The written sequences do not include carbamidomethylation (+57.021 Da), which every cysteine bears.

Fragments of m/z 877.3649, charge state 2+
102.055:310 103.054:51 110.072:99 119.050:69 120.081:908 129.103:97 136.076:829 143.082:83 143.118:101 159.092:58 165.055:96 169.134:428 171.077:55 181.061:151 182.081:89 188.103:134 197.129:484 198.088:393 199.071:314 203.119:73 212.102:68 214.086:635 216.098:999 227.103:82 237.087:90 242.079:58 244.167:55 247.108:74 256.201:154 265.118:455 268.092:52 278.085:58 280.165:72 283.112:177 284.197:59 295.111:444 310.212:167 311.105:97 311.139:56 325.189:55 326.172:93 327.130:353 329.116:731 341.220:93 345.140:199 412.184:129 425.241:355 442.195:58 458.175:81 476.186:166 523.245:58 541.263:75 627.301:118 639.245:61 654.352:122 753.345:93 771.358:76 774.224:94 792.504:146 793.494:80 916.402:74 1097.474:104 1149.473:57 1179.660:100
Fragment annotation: 182.081 is y1+ | 329.116 is y2+ | 476.186 is y3+ | 639.245 is y4+ | 216.098 is b2+ | 345.140 is b3+ | 442.195 is b4+ | 541.263 is b5+ | 654.352 is b6+ | 265.118 is y2-CH4SO+ | 311.105 is y2-H2O+ | 412.184 is y3-CH4SO+ | 458.175 is y3-H2O+ | 1149.473 is y10-CH4SO+ | 198.088 is b2-H2O+ | 199.071 is b2-NH3+ | 327.130 is b3-H2O+ | 523.245 is b5-H2O+ | 1097.474 is b11-H2O+ | 188.103 is a2+ | 169.134 is PV-CO internal | 197.129 is PV internal | 227.103 is EP internal | 295.111 is FM(+15.99) internal | 310.212 is PVL internal | 311.139 is YF internal | 326.172 is EPV internal | 425.241 is PVLD internal | 627.301 is PVLDSD internal | 102.055 is imm. E | 120.081 is imm. F | 136.076 is imm. Y
Match: NTEPVLDSDGSYFM(+15.99)Y [0.99]
Formula: C77H108N16O29S | Backbone bonds with an ion: 9 of 14 | Observed mass: 1752.715 Da | Specificity: one end was not made by the enzyme | Order not shown by the fragments: N1-T2, D7-S11

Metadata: Cleavage enzyme: trypsin. Precursors were fragmented using HCD; instrument: Q Exactive HF.